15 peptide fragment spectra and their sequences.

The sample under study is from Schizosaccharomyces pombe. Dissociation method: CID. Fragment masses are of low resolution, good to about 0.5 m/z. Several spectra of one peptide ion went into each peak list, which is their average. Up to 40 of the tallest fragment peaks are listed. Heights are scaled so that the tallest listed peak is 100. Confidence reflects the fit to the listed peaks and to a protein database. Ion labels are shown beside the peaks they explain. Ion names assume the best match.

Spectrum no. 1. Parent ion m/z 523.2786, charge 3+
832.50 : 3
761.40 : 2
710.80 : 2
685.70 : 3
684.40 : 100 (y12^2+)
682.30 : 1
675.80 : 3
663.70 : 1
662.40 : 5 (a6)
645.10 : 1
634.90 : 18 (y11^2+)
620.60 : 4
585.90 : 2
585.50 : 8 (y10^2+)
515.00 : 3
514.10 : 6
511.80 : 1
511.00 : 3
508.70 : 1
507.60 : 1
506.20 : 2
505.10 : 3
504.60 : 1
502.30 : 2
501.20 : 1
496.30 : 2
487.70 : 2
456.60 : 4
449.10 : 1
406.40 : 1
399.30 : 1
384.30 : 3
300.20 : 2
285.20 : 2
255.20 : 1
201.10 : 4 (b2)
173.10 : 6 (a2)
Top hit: SIVVYKDDELSATK [90%]

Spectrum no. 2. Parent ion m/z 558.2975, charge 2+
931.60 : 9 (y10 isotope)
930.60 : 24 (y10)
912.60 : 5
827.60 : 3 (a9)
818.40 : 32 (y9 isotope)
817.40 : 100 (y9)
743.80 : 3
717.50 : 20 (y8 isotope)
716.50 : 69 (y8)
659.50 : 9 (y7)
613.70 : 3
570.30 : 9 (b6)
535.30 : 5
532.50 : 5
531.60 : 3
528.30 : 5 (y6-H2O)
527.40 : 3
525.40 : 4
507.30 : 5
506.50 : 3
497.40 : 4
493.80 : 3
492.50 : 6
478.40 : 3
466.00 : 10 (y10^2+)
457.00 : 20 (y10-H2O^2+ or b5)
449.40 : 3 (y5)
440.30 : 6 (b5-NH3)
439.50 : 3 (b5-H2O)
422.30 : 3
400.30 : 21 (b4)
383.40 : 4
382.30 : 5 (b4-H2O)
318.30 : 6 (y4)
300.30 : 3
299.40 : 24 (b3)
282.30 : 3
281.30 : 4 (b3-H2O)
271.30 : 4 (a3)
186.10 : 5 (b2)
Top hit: NALTGLPMGGGK [99%]

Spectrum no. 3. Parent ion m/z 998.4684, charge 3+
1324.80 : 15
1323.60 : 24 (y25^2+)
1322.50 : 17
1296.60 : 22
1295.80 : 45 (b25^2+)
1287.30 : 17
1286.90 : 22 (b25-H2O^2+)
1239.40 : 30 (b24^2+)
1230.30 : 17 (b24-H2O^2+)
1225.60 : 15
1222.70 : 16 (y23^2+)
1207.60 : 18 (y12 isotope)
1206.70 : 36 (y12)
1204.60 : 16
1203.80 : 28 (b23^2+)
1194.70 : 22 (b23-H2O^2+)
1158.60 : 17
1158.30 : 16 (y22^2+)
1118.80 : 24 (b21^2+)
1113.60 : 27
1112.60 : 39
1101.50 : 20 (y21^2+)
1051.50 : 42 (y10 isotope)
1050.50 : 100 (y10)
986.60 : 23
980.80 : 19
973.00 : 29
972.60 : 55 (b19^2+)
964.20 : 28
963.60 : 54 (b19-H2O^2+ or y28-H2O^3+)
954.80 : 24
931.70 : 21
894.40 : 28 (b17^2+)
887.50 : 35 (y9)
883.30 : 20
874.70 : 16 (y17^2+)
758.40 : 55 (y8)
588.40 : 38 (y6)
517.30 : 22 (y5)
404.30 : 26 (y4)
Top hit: SGGM(ox)SNELNNIISHTTDGVYEGIAIGGDR [90%]

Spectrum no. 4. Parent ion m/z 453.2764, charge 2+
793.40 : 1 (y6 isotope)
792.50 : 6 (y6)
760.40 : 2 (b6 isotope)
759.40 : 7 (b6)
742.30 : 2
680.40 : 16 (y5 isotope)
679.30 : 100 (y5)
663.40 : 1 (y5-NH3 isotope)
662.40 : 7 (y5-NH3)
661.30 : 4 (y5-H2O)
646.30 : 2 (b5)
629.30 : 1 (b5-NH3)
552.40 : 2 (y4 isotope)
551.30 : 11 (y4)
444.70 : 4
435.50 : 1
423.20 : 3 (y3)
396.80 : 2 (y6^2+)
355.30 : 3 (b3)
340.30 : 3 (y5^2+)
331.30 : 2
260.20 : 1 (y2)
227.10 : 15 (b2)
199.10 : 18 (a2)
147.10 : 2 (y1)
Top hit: IIQQYLK [99%]

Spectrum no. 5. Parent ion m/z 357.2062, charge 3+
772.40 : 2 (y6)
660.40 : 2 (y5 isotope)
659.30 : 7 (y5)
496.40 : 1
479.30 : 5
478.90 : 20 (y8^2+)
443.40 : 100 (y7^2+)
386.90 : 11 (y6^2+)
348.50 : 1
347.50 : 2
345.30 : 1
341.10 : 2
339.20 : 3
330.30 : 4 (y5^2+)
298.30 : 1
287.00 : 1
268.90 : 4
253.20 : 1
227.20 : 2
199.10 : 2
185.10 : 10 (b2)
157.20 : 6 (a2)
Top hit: LAILYHPDK [99%]

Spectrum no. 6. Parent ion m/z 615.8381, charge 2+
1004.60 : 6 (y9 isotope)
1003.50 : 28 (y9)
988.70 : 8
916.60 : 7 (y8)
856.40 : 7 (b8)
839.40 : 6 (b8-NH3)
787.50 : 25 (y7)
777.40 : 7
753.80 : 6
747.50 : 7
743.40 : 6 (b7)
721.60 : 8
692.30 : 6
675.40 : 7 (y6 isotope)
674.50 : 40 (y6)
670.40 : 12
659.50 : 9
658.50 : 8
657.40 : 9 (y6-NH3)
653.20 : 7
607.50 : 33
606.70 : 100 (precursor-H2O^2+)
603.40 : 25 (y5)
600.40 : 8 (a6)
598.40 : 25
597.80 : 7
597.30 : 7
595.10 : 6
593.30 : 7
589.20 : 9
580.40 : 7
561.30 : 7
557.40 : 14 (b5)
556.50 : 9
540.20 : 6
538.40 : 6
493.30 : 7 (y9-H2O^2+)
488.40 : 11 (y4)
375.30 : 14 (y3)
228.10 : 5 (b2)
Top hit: LNSEIADLSLR [99%]

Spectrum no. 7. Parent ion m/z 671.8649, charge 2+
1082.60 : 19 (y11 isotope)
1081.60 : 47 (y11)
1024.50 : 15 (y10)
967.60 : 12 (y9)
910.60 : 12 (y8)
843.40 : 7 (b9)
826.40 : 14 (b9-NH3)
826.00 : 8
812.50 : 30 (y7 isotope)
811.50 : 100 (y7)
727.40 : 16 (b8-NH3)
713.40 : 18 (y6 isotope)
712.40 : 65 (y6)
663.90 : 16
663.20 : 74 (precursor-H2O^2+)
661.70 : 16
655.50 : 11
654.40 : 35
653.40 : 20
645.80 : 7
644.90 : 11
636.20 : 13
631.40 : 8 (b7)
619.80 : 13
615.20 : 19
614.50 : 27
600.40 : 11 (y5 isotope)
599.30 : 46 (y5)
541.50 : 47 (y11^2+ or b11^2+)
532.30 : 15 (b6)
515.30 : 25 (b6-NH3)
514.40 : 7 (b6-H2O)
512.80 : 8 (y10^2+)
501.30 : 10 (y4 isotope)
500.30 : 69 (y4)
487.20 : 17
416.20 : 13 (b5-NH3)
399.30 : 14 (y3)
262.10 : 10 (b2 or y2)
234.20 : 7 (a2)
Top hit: NFGGGVVLVTHSR [99%]

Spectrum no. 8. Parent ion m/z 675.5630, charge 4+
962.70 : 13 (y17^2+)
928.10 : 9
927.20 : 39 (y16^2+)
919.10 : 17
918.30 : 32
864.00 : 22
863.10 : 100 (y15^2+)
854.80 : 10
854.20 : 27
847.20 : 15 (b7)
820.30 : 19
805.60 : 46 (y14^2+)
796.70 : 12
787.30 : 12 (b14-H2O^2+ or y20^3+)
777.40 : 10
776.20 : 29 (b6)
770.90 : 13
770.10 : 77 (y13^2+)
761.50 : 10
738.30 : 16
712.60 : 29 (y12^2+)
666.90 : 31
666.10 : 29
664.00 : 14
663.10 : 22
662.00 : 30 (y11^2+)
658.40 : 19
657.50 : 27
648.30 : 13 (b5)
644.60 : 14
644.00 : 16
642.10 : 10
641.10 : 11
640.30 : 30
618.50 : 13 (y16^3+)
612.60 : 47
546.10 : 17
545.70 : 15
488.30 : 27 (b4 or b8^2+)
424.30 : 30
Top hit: LQVM(ox)C(cam)QAQDADTVDFAAQHEHLR [99%]

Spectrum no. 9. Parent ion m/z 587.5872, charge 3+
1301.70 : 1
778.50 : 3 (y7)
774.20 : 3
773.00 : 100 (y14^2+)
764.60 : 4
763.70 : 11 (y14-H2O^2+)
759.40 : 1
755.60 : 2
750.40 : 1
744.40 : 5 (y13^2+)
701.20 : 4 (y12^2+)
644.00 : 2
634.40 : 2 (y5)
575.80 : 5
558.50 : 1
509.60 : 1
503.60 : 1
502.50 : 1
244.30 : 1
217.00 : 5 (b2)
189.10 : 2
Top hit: SEGSNNHEQGSFNEPK [90%]

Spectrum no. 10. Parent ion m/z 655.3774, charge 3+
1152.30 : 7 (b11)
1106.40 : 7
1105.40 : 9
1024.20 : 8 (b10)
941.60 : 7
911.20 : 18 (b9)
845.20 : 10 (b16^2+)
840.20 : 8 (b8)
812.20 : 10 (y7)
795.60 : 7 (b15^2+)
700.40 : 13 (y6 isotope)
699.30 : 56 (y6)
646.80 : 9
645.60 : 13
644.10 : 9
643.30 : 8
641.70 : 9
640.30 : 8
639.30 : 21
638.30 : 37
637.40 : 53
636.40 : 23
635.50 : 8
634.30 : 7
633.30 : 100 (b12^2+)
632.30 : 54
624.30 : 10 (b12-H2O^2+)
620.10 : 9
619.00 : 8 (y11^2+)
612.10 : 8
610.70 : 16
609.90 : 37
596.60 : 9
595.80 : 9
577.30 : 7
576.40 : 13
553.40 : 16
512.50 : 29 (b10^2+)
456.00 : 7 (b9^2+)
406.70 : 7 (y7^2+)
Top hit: NSINNALLAIQLPDLVQK [90%]

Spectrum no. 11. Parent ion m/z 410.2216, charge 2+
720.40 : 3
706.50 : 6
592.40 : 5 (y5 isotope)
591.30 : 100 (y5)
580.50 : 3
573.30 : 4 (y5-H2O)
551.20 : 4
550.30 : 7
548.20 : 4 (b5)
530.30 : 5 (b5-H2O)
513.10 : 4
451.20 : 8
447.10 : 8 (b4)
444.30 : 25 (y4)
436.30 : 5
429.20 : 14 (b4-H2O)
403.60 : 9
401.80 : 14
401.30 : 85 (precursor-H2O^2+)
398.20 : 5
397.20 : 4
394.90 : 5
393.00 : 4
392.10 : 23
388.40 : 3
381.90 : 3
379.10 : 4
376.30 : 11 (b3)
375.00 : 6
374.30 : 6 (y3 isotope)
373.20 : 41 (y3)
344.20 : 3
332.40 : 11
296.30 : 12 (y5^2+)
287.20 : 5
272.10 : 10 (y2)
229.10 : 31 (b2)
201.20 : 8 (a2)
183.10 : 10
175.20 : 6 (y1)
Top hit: LDFATPR [99%]

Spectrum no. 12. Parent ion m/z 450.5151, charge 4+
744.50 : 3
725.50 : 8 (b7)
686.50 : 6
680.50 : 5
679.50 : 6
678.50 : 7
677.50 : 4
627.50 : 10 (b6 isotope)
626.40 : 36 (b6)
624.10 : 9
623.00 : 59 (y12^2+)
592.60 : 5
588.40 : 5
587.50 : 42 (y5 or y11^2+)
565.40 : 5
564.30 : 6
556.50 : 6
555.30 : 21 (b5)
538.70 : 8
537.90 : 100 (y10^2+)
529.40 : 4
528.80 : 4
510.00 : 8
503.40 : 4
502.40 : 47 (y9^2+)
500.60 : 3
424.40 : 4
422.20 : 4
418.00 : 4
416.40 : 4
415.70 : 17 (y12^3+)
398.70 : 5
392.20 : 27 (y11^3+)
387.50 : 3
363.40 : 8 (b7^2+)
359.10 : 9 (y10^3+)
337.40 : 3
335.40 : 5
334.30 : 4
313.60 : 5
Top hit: KAELIAVADDVSVGRKK [99%]

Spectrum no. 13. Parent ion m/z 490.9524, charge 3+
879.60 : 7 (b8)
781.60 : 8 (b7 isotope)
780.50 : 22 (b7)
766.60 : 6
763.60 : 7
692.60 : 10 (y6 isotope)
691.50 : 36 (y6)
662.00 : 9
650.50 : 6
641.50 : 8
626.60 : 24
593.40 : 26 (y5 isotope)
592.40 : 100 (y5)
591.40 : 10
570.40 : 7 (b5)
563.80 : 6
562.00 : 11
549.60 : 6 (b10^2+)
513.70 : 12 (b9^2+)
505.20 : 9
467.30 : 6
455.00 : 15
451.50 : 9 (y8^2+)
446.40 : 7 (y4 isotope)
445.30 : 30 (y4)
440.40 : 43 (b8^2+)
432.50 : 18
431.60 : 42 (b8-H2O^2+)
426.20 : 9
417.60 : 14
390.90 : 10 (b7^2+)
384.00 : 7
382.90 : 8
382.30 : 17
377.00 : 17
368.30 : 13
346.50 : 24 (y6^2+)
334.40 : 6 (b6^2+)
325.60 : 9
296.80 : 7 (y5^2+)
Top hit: IRENGPIVFAQVK [99%]

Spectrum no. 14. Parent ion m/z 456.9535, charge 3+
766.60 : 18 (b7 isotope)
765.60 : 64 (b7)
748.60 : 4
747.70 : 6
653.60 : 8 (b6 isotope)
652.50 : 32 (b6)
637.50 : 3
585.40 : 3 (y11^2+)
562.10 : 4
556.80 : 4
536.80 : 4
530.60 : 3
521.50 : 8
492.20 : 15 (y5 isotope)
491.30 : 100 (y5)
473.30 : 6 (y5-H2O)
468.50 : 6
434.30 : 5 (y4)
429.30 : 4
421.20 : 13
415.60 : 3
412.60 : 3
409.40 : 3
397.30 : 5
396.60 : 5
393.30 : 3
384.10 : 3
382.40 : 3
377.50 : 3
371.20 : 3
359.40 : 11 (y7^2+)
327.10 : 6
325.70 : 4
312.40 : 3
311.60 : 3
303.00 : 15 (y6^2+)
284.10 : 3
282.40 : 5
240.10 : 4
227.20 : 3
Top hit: QAILLLLLGGTEK [99%]

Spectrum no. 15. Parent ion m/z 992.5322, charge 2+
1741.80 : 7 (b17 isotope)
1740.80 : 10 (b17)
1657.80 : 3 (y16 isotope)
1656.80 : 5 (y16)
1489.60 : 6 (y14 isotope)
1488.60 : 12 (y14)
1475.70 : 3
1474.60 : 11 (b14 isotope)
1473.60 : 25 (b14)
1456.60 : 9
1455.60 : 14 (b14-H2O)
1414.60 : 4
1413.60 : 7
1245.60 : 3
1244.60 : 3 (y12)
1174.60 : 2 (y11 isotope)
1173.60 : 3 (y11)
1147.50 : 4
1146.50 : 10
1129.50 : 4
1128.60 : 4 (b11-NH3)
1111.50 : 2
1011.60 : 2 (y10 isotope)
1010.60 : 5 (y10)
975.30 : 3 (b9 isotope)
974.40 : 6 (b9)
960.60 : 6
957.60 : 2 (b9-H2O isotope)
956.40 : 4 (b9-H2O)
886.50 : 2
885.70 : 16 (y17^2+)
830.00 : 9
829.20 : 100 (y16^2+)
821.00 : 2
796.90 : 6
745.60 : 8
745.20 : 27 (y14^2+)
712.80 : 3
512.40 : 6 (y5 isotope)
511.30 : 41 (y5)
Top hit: ITIPAPM(ox)AYGNQSIPGIPK [90%]